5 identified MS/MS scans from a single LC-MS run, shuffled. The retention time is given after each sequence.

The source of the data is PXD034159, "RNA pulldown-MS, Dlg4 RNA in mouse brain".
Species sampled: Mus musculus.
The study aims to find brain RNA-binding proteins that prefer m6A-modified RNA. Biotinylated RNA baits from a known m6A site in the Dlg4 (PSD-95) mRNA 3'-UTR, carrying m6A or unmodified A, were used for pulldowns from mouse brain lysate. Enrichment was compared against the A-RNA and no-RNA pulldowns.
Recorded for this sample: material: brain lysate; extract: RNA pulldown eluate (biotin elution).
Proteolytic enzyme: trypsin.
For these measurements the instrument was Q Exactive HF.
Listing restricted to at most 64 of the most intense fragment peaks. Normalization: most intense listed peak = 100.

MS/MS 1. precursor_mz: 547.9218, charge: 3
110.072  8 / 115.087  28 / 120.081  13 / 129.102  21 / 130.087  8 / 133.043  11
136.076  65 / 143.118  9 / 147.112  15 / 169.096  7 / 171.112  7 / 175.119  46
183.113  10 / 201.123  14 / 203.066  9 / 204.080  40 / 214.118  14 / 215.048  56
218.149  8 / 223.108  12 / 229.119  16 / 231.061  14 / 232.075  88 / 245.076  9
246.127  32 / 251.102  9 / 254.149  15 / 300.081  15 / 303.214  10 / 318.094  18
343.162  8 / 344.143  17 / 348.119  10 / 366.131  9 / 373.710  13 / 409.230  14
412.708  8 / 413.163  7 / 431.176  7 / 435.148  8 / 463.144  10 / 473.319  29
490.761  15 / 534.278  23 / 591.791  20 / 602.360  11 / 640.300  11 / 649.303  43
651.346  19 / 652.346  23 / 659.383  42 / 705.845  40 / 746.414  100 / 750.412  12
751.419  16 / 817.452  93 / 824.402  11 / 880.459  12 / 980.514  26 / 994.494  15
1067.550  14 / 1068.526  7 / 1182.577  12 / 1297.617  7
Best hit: AC[Carbamidomethyl]LDDSYASGEGLKR, 99%
Matched peaks:
imm C(cam)	133.043
imm Y	136.076
internal GL-CO	143.118
internal GL	171.112
y1	175.119
internal LD-CO	201.123
internal DS	203.066
a2	204.080
internal SY-CO	223.108
internal LD	229.119
internal DD	231.061
b2	232.075
internal SY	251.102
internal DDS-H2O	300.081
y2	303.214
internal DDS	318.094
internal LDD	344.143
internal DSY-H2O	348.119
internal DSY	366.131
y7++	373.710
y8++	409.230
internal LDDS	431.176
y4	473.319
y9++	490.761
y10++	534.278
y11++	591.791
y5	602.360
y12-H2O++	640.300
y12++	649.303
y6	659.383
y13++	705.845
y7	746.414
y8	817.452
y9	980.514
y10	1067.550
y11	1182.577
Elution time: 28.1 minutes

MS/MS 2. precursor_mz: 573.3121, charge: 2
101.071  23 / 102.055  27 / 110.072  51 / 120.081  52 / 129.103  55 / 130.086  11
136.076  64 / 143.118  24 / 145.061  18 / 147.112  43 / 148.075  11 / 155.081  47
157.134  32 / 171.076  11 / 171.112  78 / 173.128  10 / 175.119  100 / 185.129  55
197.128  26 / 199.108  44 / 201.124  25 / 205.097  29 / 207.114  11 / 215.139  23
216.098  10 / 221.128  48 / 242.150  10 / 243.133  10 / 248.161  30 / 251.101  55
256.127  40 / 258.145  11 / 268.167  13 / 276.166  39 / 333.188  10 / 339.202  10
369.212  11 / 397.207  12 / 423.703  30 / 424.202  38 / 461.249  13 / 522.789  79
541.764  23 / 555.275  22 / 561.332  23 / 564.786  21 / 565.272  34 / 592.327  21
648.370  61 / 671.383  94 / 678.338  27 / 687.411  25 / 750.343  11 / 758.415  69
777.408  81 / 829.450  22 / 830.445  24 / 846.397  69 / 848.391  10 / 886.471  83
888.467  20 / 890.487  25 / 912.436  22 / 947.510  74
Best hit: TPGLESTATIR, 99%
Matched peaks:
imm E	102.055
a2	171.112
y1	175.119
b2	199.108
b3	256.127
internal PGL	268.167
b4	369.212
internal PGLE	397.207
y10++	522.789
y5	561.332
y6	648.370
y7	777.408
y8	890.487
y9	947.510
Elution time: 30.7 minutes

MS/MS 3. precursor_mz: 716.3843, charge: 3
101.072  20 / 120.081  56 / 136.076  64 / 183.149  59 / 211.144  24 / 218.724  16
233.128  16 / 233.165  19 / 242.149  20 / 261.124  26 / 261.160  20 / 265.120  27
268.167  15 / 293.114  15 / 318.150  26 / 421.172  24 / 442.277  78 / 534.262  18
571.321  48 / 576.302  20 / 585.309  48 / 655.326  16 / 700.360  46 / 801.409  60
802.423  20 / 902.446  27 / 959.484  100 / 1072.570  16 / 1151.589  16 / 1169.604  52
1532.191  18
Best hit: YEQLLFLAPLGTTEEPLGR, 99%
Matched peaks:
imm Q	101.072
imm F	120.081
imm Y	136.076
internal PL-CO	183.149
internal PL	211.144
internal LF-CO	233.165
internal QL	242.149
internal LF	261.160
a2	265.120
internal PLG	268.167
b2	293.114
b3	421.172
y4	442.277
b4	534.262
y5	571.321
y11-H2O++	576.302
y11++	585.309
y6	700.360
y7	801.409
y8	902.446
y9	959.484
y10	1072.570
y11-H2O	1151.589
y11	1169.604
Elution time: 73.0 minutes

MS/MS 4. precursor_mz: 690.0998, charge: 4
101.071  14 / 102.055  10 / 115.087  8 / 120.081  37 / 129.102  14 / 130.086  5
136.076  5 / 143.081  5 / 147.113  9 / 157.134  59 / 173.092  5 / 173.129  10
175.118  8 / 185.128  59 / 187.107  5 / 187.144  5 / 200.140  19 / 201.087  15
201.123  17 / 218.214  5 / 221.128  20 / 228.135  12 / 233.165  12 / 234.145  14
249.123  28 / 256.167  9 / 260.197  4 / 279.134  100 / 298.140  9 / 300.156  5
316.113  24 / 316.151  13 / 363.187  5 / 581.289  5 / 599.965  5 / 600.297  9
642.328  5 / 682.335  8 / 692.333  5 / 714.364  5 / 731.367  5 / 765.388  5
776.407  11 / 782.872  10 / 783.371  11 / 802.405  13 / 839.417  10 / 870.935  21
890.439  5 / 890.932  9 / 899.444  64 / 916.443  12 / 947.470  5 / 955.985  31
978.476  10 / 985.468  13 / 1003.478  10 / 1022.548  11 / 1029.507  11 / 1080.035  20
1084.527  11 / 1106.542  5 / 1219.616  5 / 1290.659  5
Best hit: LAAEDVTFIGPDTHAIQAMGDKIESK, 99%
Matched peaks:
imm Q	101.071
imm E	102.055
internal AA-CO	115.087
imm F	120.081
y1-H2O	129.102
y1-NH3	130.086
internal AA	143.081
y1	147.113
a2	157.134
y3-H2O++	173.092
internal VT-CO	173.129
b2	185.128
internal AE	201.087
internal VT	201.123
internal TF-CO	221.128
y2	234.145
internal TF	249.123
b3	256.167
internal DVT-H2O	298.140
internal AED	316.113
internal DVT	316.151
y3	363.187
b6-H2O	581.289
y17+++	599.965
y17+++ iso1	600.297
b7-H2O	682.335
y13++	714.364
y7	776.407
y16++	870.935
b17++	890.439
y17-NH3++	890.932
y17++	899.444
y18-NH3++	947.470
y18++	955.985
y9	978.476
y19++	1029.507
y20++	1080.035
y10	1106.542
y11	1219.616
y12	1290.659
Elution time: 54.6 minutes

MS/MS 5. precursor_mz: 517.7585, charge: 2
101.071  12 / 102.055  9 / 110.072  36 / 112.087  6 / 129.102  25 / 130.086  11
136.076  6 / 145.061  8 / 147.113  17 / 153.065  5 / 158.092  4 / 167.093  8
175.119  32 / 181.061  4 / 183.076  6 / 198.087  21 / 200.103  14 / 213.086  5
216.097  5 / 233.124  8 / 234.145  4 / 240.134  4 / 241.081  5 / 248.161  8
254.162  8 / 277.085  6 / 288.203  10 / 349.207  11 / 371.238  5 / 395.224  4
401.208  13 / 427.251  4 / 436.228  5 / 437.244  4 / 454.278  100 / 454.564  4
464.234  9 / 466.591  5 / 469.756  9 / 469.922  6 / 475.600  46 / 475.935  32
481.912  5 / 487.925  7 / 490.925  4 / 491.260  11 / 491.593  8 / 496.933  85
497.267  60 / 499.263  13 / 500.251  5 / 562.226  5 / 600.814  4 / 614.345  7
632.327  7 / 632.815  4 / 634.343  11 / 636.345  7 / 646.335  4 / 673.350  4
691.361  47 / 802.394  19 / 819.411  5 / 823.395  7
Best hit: GSAQGGLDTTK, 99%
Matched peaks:
imm Q	101.071
y1-H2O	129.102
y1-NH3	130.086
b2	145.061
y1	147.113
b3-H2O	198.087
b3	216.097
y2	248.161
y3	349.207
y8-H2O++	401.208
y4	464.234
y6	634.343
y7-H2O	673.350
y7	691.361
y8-NH3	802.394
y8	819.411
Elution time: 15.4 minutes